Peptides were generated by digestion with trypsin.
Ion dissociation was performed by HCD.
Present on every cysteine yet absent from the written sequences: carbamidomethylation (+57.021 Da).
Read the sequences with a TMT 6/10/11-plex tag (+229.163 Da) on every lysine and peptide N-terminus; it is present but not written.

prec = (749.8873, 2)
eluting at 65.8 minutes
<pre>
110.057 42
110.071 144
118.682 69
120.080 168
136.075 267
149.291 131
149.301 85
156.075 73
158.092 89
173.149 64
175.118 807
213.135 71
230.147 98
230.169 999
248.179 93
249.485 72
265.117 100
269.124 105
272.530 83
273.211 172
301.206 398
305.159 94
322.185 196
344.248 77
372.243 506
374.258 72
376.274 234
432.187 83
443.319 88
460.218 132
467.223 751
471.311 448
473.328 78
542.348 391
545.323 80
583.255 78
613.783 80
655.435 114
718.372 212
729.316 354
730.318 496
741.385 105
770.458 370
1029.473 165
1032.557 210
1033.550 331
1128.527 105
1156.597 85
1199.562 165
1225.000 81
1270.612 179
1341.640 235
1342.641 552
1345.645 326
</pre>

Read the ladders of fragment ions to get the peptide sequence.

A precursor at m/z 749.8873 with charge 2+ means a neutral mass of 1497.760 Da.

y-ion ladder, read starting at the C-terminus, from H2O plus a proton (19.018):
y1 175.118: +156.100 = R
y3 467.223: +292.105 = a mass that would fit E + Y
y5 729.316: +262.093 = a mass that would fit D + F, or M + M
Last y -> MH+ (whole peptide): 769.45 = an unread stretch

From a start of one proton (1.007), the b ions read from the N-terminal end:
b1 301.206: +300.199 = A with the terminal +229.16
b2 372.243: +71.037 = A
b3 471.311: +99.068 = V
b4 542.348: +71.037 = A
b5 655.435: +113.087 = L/I
b6 770.458: +115.023 = D
b8 1032.557: +262.099 = a mass that would fit D + F, or M + M
Last b -> MH+ - H2O (whole peptide): 448.20 = an unread stretch

The steps fix AAVALD(262.099 Da)(292.105 Da)R, where a mass stands for residues that they leave open. L is written for L/I.

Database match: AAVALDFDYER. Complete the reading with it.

The gap of 262.099 is FD, calculated 262.095.
The gap of 292.105 is YE, calculated 292.106.
The whole peptide comes to 1497.767 Da, against 1497.760 measured.

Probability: 99%
Fragment matches:
| m/z | ion |
|---|---|
| 175.12 | y1 |
| 467.22 | y3 |
| 729.32 | y5 |
| 301.21 | b1 |
| 372.24 | b2 |
| 471.31 | b3 |
| 542.35 | b4 |
| 655.44 | b5 |
| 770.46 | b6 |
| 1032.56 | b8 |
| 158.09 | y1-NH3 |
| 273.21 | a1 |
| 344.25 | a2 |
| 443.32 | a3 |
| 120.08 | imm F |
| 136.08 | imm Y |
| 230.17 | intact tag |